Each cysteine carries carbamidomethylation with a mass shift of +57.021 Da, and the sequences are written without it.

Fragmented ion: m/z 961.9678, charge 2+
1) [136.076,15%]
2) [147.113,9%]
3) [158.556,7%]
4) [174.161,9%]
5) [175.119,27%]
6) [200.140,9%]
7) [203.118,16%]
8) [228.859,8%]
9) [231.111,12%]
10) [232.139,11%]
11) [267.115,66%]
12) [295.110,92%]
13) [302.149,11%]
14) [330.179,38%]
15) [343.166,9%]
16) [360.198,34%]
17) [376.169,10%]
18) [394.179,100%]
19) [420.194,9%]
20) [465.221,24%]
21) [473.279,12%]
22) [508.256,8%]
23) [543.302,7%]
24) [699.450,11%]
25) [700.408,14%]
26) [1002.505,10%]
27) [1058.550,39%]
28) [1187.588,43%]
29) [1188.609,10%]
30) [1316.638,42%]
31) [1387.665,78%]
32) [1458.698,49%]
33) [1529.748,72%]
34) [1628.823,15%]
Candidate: M[+15.9949]FVAAAEETQENLIQGR
Match probability: 99%
Modifications: oxidation on M1; Molecular formula: C81H131N23O29S; Theoretical neutral mass: 1921.9204 Da; Neutral mass: 1921.921 Da
Peak labels:
| m/z | ion |
|---|---|
| 394.179 | b3 |
| 295.110 | b2 |
| 1387.665 | y12 |
| 1529.748 | y14 |
| 267.115 | a2 |
| 1458.698 | y13 |
| 1187.588 | y10 |
| 1316.638 | y11 |
| 1058.550 | y9 |
| 330.179 | b3-CH4SO |
| 360.198 | y3 |
| 175.119 | y1 |
| 465.221 | b4 |
| 1628.823 | y15 |
| 700.408 | y6 |
| 473.279 | y4 |
| 231.111 | b2-CH4SO |
| 232.139 | y2 |
| 376.169 | b3-H2O |
| 1188.609 | y10 13C |
| 343.166 | y3-NH3 |

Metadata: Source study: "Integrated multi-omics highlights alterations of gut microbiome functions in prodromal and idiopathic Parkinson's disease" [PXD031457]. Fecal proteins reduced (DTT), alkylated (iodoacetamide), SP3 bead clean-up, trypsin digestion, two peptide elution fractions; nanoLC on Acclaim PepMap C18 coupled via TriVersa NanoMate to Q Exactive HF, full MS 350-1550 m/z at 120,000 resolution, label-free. Sample conditions: organism: human gut metagenome; material: feces. Proteolysis was carried out with trypsin. The instrument used was Q Exactive HF.